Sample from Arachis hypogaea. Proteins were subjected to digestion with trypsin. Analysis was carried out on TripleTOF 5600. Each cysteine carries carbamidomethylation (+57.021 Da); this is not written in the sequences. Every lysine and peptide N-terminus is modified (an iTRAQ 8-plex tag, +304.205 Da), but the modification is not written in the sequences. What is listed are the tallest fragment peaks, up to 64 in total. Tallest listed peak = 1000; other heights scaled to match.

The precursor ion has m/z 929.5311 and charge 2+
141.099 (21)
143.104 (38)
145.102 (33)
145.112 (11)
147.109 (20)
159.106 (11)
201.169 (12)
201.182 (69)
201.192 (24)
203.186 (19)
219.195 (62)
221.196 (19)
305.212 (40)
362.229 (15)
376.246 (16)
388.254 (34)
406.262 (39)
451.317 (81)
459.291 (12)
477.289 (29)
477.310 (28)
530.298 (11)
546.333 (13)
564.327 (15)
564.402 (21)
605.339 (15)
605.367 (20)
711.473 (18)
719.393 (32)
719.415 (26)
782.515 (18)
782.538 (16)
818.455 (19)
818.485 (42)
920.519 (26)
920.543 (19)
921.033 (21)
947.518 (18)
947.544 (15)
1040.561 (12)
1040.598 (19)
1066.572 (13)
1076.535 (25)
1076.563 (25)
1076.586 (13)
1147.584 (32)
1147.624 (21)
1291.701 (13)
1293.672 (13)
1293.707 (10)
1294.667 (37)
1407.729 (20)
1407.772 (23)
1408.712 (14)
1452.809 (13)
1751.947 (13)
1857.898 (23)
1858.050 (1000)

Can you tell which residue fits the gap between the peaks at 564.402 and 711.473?
That is a gap of 147.071, so it matches phenylalanine (F) (residue mass 147.068).

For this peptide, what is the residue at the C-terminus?
Residue: lysine (K).

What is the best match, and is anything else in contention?
TAQNVEEAFIK
Reliability: 99%

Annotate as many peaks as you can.
1858.050 is precursor, 451.317 is y1, 305.212 is tag ion, 406.262 is b1, 1294.667 is b9, 719.393 is b4, 1147.584 is b8, 477.289 is b2, 920.519 is precursor-18^2+, 1076.563 is b7, 564.402 is y2, 921.033 is precursor-17^2+, 1407.729 is b10, 605.367 is b3, 1040.598 is y6, 818.455 is b5, 947.518 is b6, 782.515 is y4, 711.473 is y3, 1452.809 is y10, 459.291 is b2-18